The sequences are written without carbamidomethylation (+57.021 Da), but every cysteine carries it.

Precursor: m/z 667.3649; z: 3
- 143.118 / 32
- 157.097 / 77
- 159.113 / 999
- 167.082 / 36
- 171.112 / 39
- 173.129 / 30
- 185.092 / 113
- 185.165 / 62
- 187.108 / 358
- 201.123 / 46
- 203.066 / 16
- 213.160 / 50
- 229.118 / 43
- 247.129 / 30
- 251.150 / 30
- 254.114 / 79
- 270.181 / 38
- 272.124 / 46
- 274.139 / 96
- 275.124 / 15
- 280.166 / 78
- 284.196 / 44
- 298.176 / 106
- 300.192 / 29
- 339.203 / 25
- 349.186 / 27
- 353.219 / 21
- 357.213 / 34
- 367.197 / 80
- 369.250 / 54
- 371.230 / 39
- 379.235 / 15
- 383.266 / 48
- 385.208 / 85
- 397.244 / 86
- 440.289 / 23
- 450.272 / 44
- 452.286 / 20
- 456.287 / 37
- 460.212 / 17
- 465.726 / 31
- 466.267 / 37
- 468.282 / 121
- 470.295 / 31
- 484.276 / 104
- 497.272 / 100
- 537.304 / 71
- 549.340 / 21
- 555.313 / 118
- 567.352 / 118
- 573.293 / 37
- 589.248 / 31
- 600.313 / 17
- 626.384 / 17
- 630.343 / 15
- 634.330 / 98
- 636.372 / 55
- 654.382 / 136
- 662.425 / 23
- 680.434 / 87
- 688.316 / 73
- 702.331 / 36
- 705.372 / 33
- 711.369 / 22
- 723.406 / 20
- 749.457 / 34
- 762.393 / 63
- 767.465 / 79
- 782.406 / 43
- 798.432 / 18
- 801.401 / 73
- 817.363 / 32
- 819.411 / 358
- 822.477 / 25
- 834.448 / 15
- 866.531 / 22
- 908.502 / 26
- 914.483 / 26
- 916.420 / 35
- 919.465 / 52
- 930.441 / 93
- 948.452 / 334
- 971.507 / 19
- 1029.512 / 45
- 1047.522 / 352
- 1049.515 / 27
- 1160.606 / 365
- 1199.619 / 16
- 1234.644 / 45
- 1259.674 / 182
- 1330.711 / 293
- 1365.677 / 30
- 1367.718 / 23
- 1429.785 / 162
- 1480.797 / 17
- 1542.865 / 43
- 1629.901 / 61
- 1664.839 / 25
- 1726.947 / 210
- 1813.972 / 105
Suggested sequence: SVSPSLVAVLVEGGAHHLDL
Certainty: firm
Close rivals: none
Modified residues: none; Formula: C89H146N24O28; Calculated monoisotopic mass: 1999.0738 Da; Mass error: -0.5 ppm; Share of listed intensity explained: 76%; Bonds covered: 16 of 19; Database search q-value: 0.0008; Protein match: Dipeptidyl peptidase 2 (NEMVEDRAFT_v1g84126, A7RK54); Neutral mass: 1999.073 Da
Fragment annotation: y2 at 247.129; y4 at 497.272; y5 at 634.330; y6 at 705.372; y7 at 762.393; y8 at 819.411; y9 at 948.452; y10 at 1047.522; y11 at 1160.606; y12 at 1259.674; y12++ at 630.343; y13 at 1330.711; y14 at 1429.785; y15 at 1542.865; y16 at 1629.901; y17 at 1726.947; y18 at 1813.972; b2 at 187.108; b3 at 274.139; y2-H2O at 229.118; y8-H2O at 801.401; y9-H2O at 930.441; y9-H2O++ at 465.726; y10-H2O at 1029.512; b8-H2O at 723.406; b9-H2O at 822.477; a2 at 159.113; internal-VA-CO at 143.118; internal-SP-CO at 157.097; internal-SP-H2O at 167.082; internal-VA at 171.112; internal-SL-CO at 173.129; internal-SP at 185.092; internal-LV-CO at 185.165; internal-SL at 201.123; internal-LV at 213.160; internal-HL at 251.150; internal-SPS-H2O at 254.114; internal-VAV at 270.181; internal-SPS at 272.124; internal-HH at 275.124; internal-PSL-H2O at 280.166; internal-LVA at 284.196; internal-PSL at 298.176; internal-SLV at 300.192; internal-SLVA at 371.230; internal-LVAV at 383.266; internal-SPSL at 385.208; internal-PSLV at 397.244; internal-PSLVA at 468.282; internal-PSLVAV at 567.352

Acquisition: In terms of species, the sample is from Nematostella vectensis. Protein digestion was performed with trypsin. Data acquired on Q Exactive. Peaks come from MaxQuant's processed lists, in which most multiply charged fragments are given as 1+.